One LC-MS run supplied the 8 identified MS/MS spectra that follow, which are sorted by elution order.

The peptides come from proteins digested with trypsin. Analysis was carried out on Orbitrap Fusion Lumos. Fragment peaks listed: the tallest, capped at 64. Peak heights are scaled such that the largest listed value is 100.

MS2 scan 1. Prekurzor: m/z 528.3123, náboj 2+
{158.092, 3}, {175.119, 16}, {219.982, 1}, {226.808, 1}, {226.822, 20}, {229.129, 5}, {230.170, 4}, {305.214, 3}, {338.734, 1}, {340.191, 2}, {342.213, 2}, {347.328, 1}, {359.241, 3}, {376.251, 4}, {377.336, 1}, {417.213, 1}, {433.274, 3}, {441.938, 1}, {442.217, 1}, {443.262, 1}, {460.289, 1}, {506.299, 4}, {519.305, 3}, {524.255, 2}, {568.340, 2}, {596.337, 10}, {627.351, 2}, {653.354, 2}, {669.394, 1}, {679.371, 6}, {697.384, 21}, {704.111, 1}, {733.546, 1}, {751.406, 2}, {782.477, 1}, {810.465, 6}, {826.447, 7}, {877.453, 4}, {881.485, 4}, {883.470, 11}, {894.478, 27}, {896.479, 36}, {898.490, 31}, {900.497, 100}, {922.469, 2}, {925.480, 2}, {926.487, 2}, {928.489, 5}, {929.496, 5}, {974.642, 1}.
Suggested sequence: [TMTpro]-AGYTIAR [99%]
Modifications: a TMTpro tag on the N-terminus
Molecular formula: C41[13C]7H79N11[15N]2O13
Monoisotopic mass: 1054.6096 Da
Intensity explained: 24%
Observed mass: 1054.610 Da
Labelled peaks:
{158.092, 3} [y1-17], {175.119, 16} [y1], {219.982, 1} [?], {226.808, 1} [?], {226.822, 20} [?], {229.129, 5} [y2-17], {230.170, 4} [?], {305.214, 3} [cleaved tag], {338.734, 1} [?], {340.191, 2} [?], {342.213, 2} [y3-17], {347.328, 1} [?], {359.241, 3} [y3], {376.251, 4} [b1], {377.336, 1} [?], {417.213, 1} [?], {433.274, 3} [b2], {441.938, 1} [?], {442.217, 1} [?], {443.262, 1} [y4-17], {460.289, 1} [y4], {506.299, 4} [?], {519.305, 3} [prec-18^2+], {524.255, 2} [?], {568.340, 2} [a3], {596.337, 10} [b3], {627.351, 2} [?], {653.354, 2} [?], {669.394, 1} [a4], {679.371, 6} [b4-18], {697.384, 21} [b4], {704.111, 1} [?], {733.546, 1} [?], {751.406, 2} [?], {782.477, 1} [a5], {810.465, 6} [b5], {826.447, 7} [?], {877.453, 4} [?], {881.485, 4} [?], {883.470, 11} [?], {894.478, 27} [?], {896.479, 36} [?], {898.490, 31} [?], {900.497, 100} [?], {922.469, 2} [?], {925.480, 2} [?], {926.487, 2} [?], {928.489, 5} [?], {929.496, 5} [?], {974.642, 1} [?].

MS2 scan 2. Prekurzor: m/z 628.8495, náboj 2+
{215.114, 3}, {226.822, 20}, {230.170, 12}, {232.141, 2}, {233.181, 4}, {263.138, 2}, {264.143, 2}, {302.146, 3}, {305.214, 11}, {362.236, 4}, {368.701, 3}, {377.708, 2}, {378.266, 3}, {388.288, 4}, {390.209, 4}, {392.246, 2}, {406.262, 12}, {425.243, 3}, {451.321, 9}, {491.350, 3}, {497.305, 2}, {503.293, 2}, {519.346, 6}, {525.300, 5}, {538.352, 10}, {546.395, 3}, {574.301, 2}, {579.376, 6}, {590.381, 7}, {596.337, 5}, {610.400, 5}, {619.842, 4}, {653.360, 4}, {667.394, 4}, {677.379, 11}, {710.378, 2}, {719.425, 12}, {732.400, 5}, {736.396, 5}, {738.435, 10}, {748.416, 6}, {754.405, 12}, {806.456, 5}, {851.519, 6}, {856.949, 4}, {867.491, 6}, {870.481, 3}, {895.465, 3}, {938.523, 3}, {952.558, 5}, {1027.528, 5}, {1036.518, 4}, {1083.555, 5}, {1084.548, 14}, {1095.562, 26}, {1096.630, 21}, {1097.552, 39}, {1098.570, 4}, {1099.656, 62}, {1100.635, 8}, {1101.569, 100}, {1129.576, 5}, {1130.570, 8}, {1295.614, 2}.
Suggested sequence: [TMTpro]-GYAGTLASGR [90%]
Modifications: a TMTpro tag on the N-terminus
Molecular formula: C48[13C]7H90N14[15N]2O17
Monoisotopic mass: 1255.6845 Da
Intensity explained: 14%
Observed mass: 1255.684 Da
Labelled peaks:
{215.114, 3} [y2-17], {226.822, 20} [?], {230.170, 12} [?], {232.141, 2} [y2], {233.181, 4} [?], {263.138, 2} [?], {264.143, 2} [?], {302.146, 3} [y3-17], {305.214, 11} [cleaved tag], {362.236, 4} [b1], {368.701, 3} [?], {377.708, 2} [?], {378.266, 3} [?], {388.288, 4} [?], {390.209, 4} [y4], {392.246, 2} [?], {406.262, 12} [?], {425.243, 3} [?], {451.321, 9} [?], {491.350, 3} [?], {497.305, 2} [a2], {503.293, 2} [y5], {519.346, 6} [?], {525.300, 5} [b2], {538.352, 10} [?], {546.395, 3} [?], {574.301, 2} [?], {579.376, 6} [?], {590.381, 7} [?], {596.337, 5} [b3], {610.400, 5} [?], {619.842, 4} [prec-18^2+], {653.360, 4} [b4], {667.394, 4} [?], {677.379, 11} [?], {710.378, 2} [?], {719.425, 12} [?], {732.400, 5} [y8], {736.396, 5} [b5-18], {738.435, 10} [?], {748.416, 6} [?], {754.405, 12} [b5], {806.456, 5} [?], {851.519, 6} [?], {856.949, 4} [?], {867.491, 6} [b6], {870.481, 3} [?], {895.465, 3} [y9], {938.523, 3} [b7], {952.558, 5} [?], {1027.528, 5} [?], {1036.518, 4} [?], {1083.555, 5} [?], {1084.548, 14} [?], {1095.562, 26} [?], {1096.630, 21} [?], {1097.552, 39} [?], {1098.570, 4} [?], {1099.656, 62} [?], {1100.635, 8} [?], {1101.569, 100} [?], {1129.576, 5} [?], {1130.570, 8} [?], {1295.614, 2} [?].

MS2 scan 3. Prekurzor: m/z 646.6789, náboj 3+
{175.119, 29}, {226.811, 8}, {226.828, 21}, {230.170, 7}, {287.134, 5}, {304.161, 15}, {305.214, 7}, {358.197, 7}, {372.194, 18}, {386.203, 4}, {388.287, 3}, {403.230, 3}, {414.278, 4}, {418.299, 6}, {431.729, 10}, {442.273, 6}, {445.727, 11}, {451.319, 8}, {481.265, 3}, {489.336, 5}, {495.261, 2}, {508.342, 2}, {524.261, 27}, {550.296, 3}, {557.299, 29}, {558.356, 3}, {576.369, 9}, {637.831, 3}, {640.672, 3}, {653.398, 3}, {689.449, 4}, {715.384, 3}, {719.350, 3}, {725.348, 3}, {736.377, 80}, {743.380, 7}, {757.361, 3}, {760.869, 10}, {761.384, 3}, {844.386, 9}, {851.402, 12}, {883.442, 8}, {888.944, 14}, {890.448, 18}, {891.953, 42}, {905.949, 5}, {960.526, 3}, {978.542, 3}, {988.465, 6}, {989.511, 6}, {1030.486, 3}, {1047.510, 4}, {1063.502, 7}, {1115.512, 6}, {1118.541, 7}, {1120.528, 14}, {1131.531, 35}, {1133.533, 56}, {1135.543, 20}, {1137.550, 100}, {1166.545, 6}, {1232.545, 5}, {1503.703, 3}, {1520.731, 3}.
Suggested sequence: [TMTpro]-IASLSDSVSNAREER [99%]
Modifications: a TMTpro tag on the N-terminus
Molecular formula: C73[13C]7H137N23[15N]2O30
Monoisotopic mass: 1937.0139 Da
Intensity explained: 21%
Observed mass: 1937.015 Da
Labelled peaks:
{175.119, 29} [y1], {226.811, 8} [?], {226.828, 21} [?], {230.170, 7} [?], {287.134, 5} [y2-17], {304.161, 15} [y2], {305.214, 7} [cleaved tag], {358.197, 7} [?], {372.194, 18} [?], {386.203, 4} [?], {388.287, 3} [?], {403.230, 3} [?], {414.278, 4} [?], {418.299, 6} [b1], {431.729, 10} [?], {442.273, 6} [?], {445.727, 11} [?], {451.319, 8} [?], {481.265, 3} [?], {489.336, 5} [b2], {495.261, 2} [?], {508.342, 2} [?], {524.261, 27} [y9^2+], {550.296, 3} [?], {557.299, 29} [?], {558.356, 3} [b3-18], {576.369, 9} [b3], {637.831, 3} [?], {640.672, 3} [prec-18^3+], {653.398, 3} [?], {689.449, 4} [b4], {715.384, 3} [?], {719.350, 3} [?], {725.348, 3} [y13^2+], {736.377, 80} [?], {743.380, 7} [?], {757.361, 3} [y6-17], {760.869, 10} [y14^2+], {761.384, 3} [?], {844.386, 9} [y7-17], {851.402, 12} [?], {883.442, 8} [?], {888.944, 14} [?], {890.448, 18} [?], {891.953, 42} [?], {905.949, 5} [?], {960.526, 3} [b7-18], {978.542, 3} [b7], {988.465, 6} [?], {989.511, 6} [?], {1030.486, 3} [y9-17], {1047.510, 4} [y9], {1063.502, 7} [?], {1115.512, 6} [?], {1118.541, 7} [?], {1120.528, 14} [?], {1131.531, 35} [?], {1133.533, 56} [?], {1135.543, 20} [?], {1137.550, 100} [?], {1166.545, 6} [?], {1232.545, 5} [y11-17], {1503.703, 3} [y14-17], {1520.731, 3} [y14].
Apparently also in the isolation window: [TMTpro]-HDWFVER (2+, m/z 646.84): 403.23 = y3, 550.30 = y4, 557.30 = b2, 736.38 = y5, 743.38 = b3, 851.40 = y6, 890.45 = b4, 989.51 = b5

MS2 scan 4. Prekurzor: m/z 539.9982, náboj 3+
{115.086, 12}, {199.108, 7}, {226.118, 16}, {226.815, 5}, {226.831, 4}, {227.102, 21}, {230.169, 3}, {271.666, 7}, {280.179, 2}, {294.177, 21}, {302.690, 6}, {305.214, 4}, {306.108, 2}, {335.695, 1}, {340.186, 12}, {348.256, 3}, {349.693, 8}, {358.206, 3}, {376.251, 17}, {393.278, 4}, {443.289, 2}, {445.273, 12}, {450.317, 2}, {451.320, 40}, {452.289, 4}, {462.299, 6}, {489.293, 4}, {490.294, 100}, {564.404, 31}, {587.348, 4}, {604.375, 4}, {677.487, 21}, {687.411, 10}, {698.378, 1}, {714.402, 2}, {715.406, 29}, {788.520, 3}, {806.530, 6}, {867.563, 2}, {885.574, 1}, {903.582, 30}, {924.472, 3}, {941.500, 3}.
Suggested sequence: [TMTpro]-ANPQPELLK[TMTpro] [99%]
Modifications: a TMTpro tag on the N-terminus and a TMTpro tag on K9
Molecular formula: C61[13C]14H126N14[15N]4O20
Monoisotopic mass: 1616.9747 Da
Intensity explained: 77%
Observed mass: 1616.973 Da
Labelled peaks:
{115.086, 12} [?], {199.108, 7} [internal PE-28], {226.118, 16} [internal PQ], {226.815, 5} [?], {226.831, 4} [?], {227.102, 21} [internal PE], {230.169, 3} [?], {271.666, 7} [?], {280.179, 2} [?], {294.177, 21} [?], {302.690, 6} [?], {305.214, 4} [cleaved tag], {306.108, 2} [?], {335.695, 1} [?], {340.186, 12} [internal PEL], {348.256, 3} [a1], {349.693, 8} [?], {358.206, 3} [?], {376.251, 17} [b1], {393.278, 4} [?], {443.289, 2} [y5-18^2+], {445.273, 12} [?], {450.317, 2} [?], {451.320, 40} [y1], {452.289, 4} [?], {462.299, 6} [a2], {489.293, 4} [?], {490.294, 100} [b2], {564.404, 31} [y2], {587.348, 4} [b3], {604.375, 4} [?], {677.487, 21} [y3], {687.411, 10} [a4], {698.378, 1} [b4-17], {714.402, 2} [?], {715.406, 29} [b4], {788.520, 3} [y4-18], {806.530, 6} [y4], {867.563, 2} [?], {885.574, 1} [y5-18], {903.582, 30} [y5], {924.472, 3} [b6-17], {941.500, 3} [b6].

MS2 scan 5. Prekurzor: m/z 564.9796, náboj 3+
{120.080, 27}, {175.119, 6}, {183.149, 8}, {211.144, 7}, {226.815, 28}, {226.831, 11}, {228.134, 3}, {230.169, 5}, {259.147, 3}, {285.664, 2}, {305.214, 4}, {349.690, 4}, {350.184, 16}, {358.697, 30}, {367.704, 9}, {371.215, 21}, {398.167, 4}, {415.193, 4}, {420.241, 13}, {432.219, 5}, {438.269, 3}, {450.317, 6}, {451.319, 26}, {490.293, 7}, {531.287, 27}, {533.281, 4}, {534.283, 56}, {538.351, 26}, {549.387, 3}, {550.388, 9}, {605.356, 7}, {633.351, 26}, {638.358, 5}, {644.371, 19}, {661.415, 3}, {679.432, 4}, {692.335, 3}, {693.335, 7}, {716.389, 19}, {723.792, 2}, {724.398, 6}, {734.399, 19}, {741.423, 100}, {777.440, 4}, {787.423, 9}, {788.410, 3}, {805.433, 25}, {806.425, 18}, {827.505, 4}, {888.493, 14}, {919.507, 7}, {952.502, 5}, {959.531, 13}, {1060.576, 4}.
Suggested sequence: [TMTpro]-DNVTAFPLVQER [99%]
Modifications: a TMTpro tag on the N-terminus
Molecular formula: C69[13C]7H122N18[15N]2O23
Monoisotopic mass: 1691.9167 Da
Intensity explained: 65%
Observed mass: 1691.917 Da
Labelled peaks:
{120.080, 27} [imm F], {175.119, 6} [y1], {183.149, 8} [internal PL-28], {211.144, 7} [internal PL], {226.815, 28} [?], {226.831, 11} [?], {228.134, 3} [internal VQ], {230.169, 5} [?], {259.147, 3} [?], {285.664, 2} [?], {305.214, 4} [cleaved tag], {349.690, 4} [?], {350.184, 16} [?], {358.697, 30} [?], {367.704, 9} [?], {371.215, 21} [y6^2+], {398.167, 4} [?], {415.193, 4} [y3-17], {420.241, 13} [b1], {432.219, 5} [y3], {438.269, 3} [internal PLVQ], {450.317, 6} [?], {451.319, 26} [?], {490.293, 7} [?], {531.287, 27} [y4], {533.281, 4} [?], {534.283, 56} [b2], {538.351, 26} [?], {549.387, 3} [?], {550.388, 9} [?], {605.356, 7} [a3], {633.351, 26} [b3], {638.358, 5} [?], {644.371, 19} [y5], {661.415, 3} [?], {679.432, 4} [?], {692.335, 3} [?], {693.335, 7} [?], {716.389, 19} [b4-18], {723.792, 2} [?], {724.398, 6} [y6-17], {734.399, 19} [b4], {741.423, 100} [y6], {777.440, 4} [a5], {787.423, 9} [b5-18], {788.410, 3} [b5-17], {805.433, 25} [b5], {806.425, 18} [?], {827.505, 4} [?], {888.493, 14} [y7], {919.507, 7} [?], {952.502, 5} [b6], {959.531, 13} [y8], {1060.576, 4} [y9].

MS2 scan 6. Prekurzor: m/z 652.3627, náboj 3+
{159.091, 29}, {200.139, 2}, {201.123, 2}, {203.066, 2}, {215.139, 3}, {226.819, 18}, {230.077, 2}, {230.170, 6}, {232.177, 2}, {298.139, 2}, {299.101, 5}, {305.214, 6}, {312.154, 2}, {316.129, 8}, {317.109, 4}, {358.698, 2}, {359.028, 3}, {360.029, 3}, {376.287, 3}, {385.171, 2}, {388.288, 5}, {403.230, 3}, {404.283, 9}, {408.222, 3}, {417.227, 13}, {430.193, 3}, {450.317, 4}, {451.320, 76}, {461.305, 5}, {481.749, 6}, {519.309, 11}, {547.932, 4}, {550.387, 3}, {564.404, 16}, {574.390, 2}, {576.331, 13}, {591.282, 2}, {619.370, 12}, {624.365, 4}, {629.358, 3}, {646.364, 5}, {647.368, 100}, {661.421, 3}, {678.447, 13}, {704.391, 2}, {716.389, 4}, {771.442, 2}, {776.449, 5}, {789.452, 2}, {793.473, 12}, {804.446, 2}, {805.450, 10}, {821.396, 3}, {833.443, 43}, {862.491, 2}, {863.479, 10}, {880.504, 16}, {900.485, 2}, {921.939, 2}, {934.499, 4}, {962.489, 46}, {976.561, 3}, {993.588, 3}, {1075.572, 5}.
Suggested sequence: [TMTpro]-VDGAWELSDNLK[TMTpro] [99%]
Modifications: a TMTpro tag on the N-terminus and a TMTpro tag on K12
Molecular formula: C75[13C]14H141N17[15N]4O27
Monoisotopic mass: 1954.0657 Da
Intensity explained: 80%
Observed mass: 1954.066 Da
Labelled peaks:
{159.091, 29} [imm W], {200.139, 2} [?], {201.123, 2} [internal LS], {203.066, 2} [internal SD], {215.139, 3} [?], {226.819, 18} [?], {230.077, 2} [internal DN], {230.170, 6} [?], {232.177, 2} [?], {298.139, 2} [?], {299.101, 5} [?], {305.214, 6} [cleaved tag], {312.154, 2} [?], {316.129, 8} [internal WE], {317.109, 4} [internal SDN], {358.698, 2} [?], {359.028, 3} [?], {360.029, 3} [?], {376.287, 3} [a1], {385.171, 2} [?], {388.288, 5} [?], {403.230, 3} [?], {404.283, 9} [b1], {408.222, 3} [?], {417.227, 13} [?], {430.193, 3} [internal LSDN], {450.317, 4} [?], {451.320, 76} [y1], {461.305, 5} [?], {481.749, 6} [?], {519.309, 11} [b2], {547.932, 4} [?], {550.387, 3} [?], {564.404, 16} [y2], {574.390, 2} [?], {576.331, 13} [b3], {591.282, 2} [?], {619.370, 12} [a4], {624.365, 4} [?], {629.358, 3} [b4-18], {646.364, 5} [prec-18^3+], {647.368, 100} [b4], {661.421, 3} [y3-17], {678.447, 13} [y3], {704.391, 2} [?], {716.389, 4} [?], {771.442, 2} [?], {776.449, 5} [y4-17], {789.452, 2} [?], {793.473, 12} [y4], {804.446, 2} [?], {805.450, 10} [a5], {821.396, 3} [?], {833.443, 43} [b5], {862.491, 2} [y5-18], {863.479, 10} [y5-17], {880.504, 16} [y5], {900.485, 2} [?], {921.939, 2} [?], {934.499, 4} [a6], {962.489, 46} [b6], {976.561, 3} [y6-17], {993.588, 3} [y6], {1075.572, 5} [b7].

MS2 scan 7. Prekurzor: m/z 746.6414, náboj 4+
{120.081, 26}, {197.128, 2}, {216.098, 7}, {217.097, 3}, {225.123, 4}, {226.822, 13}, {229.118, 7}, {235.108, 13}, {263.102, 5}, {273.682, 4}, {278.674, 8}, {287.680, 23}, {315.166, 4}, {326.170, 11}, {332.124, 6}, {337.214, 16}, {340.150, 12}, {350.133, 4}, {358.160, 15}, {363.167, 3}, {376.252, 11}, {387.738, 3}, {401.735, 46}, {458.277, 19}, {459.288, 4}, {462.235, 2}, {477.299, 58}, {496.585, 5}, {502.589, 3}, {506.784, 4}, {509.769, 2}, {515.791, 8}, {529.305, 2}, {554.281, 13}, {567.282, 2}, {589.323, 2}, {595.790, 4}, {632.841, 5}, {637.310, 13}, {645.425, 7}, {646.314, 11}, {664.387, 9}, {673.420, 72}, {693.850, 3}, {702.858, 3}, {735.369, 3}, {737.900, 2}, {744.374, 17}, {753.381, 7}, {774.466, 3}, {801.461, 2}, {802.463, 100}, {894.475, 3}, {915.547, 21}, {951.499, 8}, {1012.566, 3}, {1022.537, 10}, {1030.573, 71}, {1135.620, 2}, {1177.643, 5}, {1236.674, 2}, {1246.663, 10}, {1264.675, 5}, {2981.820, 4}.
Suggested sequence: [TMTpro]-SHINFDDGTITIETIAGTEPAAHLR [99%]
Modifications: a TMTpro tag on the N-terminus
Molecular formula: C124[13C]7H208N34[15N]2O43
Monoisotopic mass: 2982.5372 Da
Intensity explained: 16%
Observed mass: 2982.536 Da
Labelled peaks:
{120.081, 26} [imm F], {197.128, 2} [?], {216.098, 7} [?], {217.097, 3} [?], {225.123, 4} [?], {226.822, 13} [?], {229.118, 7} [?], {235.108, 13} [?], {263.102, 5} [?], {273.682, 4} [?], {278.674, 8} [?], {287.680, 23} [?], {315.166, 4} [?], {326.170, 11} [?], {332.124, 6} [?], {337.214, 16} [?], {340.150, 12} [?], {350.133, 4} [?], {358.160, 15} [?], {363.167, 3} [?], {376.252, 11} [?], {387.738, 3} [?], {401.735, 46} [?], {458.277, 19} [?], {459.288, 4} [?], {462.235, 2} [?], {477.299, 58} [?], {496.585, 5} [?], {502.589, 3} [?], {506.784, 4} [?], {509.769, 2} [b6^2+], {515.791, 8} [?], {529.305, 2} [b2], {554.281, 13} [?], {567.282, 2} [b7^2+], {589.323, 2} [?], {595.790, 4} [b8^2+], {632.841, 5} [?], {637.310, 13} [b9-18^2+], {645.425, 7} [?], {646.314, 11} [b9^2+], {664.387, 9} [y6], {673.420, 72} [?], {693.850, 3} [b10-18^2+], {702.858, 3} [b10^2+], {735.369, 3} [?], {737.900, 2} [?], {744.374, 17} [b11-18^2+], {753.381, 7} [b11^2+], {774.466, 3} [?], {801.461, 2} [?], {802.463, 100} [?], {894.475, 3} [y8], {915.547, 21} [?], {951.499, 8} [y9], {1012.566, 3} [?], {1022.537, 10} [y10], {1030.573, 71} [?], {1135.620, 2} [y11], {1177.643, 5} [?], {1236.674, 2} [y12], {1246.663, 10} [?], {1264.675, 5} [?], {2981.820, 4} [?].

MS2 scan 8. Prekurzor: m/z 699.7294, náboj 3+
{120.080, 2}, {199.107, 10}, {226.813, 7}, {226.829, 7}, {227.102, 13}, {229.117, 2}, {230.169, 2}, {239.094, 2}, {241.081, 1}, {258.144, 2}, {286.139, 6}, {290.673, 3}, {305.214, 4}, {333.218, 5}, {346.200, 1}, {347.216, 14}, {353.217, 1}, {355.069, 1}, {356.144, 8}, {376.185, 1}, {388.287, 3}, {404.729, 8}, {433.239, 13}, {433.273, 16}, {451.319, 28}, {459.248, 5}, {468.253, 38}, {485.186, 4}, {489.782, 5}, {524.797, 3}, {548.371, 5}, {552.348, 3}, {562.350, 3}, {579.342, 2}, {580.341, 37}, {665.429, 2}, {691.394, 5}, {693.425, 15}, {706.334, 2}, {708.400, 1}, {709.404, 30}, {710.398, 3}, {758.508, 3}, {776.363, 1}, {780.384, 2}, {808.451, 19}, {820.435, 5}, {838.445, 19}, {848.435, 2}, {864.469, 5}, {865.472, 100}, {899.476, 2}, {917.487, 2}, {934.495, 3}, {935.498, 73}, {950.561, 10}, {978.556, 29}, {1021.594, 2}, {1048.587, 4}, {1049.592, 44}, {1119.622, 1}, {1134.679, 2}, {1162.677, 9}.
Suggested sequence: [TMTpro]-QFIDGLALPEEEK[TMTpro] [99%]
Modifications: a TMTpro tag on the N-terminus and a TMTpro tag on K13
Molecular formula: C83[13C]14H155N17[15N]4O29
Monoisotopic mass: 2096.1651 Da
Intensity explained: 84%
Observed mass: 2096.166 Da
Labelled peaks:
{120.080, 2} [imm F], {199.107, 10} [internal PE-28], {226.813, 7} [?], {226.829, 7} [?], {227.102, 13} [internal PE], {229.117, 2} [internal ID], {230.169, 2} [?], {239.094, 2} [?], {241.081, 1} [?], {258.144, 2} [?], {286.139, 6} [internal IDG], {290.673, 3} [?], {305.214, 4} [cleaved tag], {333.218, 5} [?], {346.200, 1} [y3-18^2+], {347.216, 14} [?], {353.217, 1} [?], {355.069, 1} [?], {356.144, 8} [internal PEE], {376.185, 1} [internal FID], {388.287, 3} [?], {404.729, 8} [?], {433.239, 13} [?], {433.273, 16} [b1], {451.319, 28} [y1], {459.248, 5} [y5-18^2+], {468.253, 38} [y5^2+], {485.186, 4} [internal PEEE], {489.782, 5} [?], {524.797, 3} [y6^2+], {548.371, 5} [?], {552.348, 3} [a2], {562.350, 3} [y2-18], {579.342, 2} [?], {580.341, 37} [b2], {665.429, 2} [a3], {691.394, 5} [y3-18], {693.425, 15} [b3], {706.334, 2} [?], {708.400, 1} [?], {709.404, 30} [y3], {710.398, 3} [?], {758.508, 3} [?], {776.363, 1} [?], {780.384, 2} [?], {808.451, 19} [b4], {820.435, 5} [y4-18], {838.445, 19} [y4], {848.435, 2} [?], {864.469, 5} [?], {865.472, 100} [b5], {899.476, 2} [?], {917.487, 2} [y5-18], {934.495, 3} [?], {935.498, 73} [y5], {950.561, 10} [a6], {978.556, 29} [b6], {1021.594, 2} [a7], {1048.587, 4} [y6], {1049.592, 44} [b7], {1119.622, 1} [y7], {1134.679, 2} [a8], {1162.677, 9} [b8].